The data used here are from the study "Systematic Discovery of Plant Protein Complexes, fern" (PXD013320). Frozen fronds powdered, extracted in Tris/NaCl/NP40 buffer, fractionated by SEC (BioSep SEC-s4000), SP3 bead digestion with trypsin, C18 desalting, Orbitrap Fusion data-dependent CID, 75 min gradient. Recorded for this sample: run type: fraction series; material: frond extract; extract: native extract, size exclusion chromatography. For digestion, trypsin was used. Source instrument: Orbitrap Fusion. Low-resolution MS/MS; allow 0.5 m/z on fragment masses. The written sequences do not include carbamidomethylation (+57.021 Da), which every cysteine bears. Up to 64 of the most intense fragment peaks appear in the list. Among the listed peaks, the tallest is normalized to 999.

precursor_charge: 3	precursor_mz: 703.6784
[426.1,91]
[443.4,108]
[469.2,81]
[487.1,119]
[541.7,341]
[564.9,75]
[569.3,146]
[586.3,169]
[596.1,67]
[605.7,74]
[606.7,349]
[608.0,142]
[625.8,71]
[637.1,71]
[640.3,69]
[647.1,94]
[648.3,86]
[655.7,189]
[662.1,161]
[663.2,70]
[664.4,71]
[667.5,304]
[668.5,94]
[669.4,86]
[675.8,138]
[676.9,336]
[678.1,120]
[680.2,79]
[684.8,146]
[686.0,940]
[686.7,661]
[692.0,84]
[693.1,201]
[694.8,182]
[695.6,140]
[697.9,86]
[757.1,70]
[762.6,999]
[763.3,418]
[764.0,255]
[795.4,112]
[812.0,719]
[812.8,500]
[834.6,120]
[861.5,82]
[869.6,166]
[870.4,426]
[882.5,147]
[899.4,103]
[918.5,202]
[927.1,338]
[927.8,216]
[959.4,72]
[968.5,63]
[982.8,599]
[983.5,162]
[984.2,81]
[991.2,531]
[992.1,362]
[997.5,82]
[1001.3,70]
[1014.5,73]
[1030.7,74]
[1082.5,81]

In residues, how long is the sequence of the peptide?
A total of 19 residues.

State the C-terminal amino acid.
R, arginine.

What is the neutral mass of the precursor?
Computed: 2108.013 Da. Method: (m/z − 1.00728) × 3.

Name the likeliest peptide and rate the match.
KQDDVPSEEPAEPTRPGTR - very high, 99%

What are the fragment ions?
762.6,y14++ or b14++
812.0,y15++
991.2,y18++
541.7,y10++ or y15+++
927.1,y17++
586.3,y5 or b5
869.6,y16++
569.3,y5-NH3 or b5-NH3
487.1,b4
899.4,b8
697.9,p-H2O+++
469.2,b4-H2O
605.7,y11++

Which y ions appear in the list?
y11, y15, y16, y17 and y18.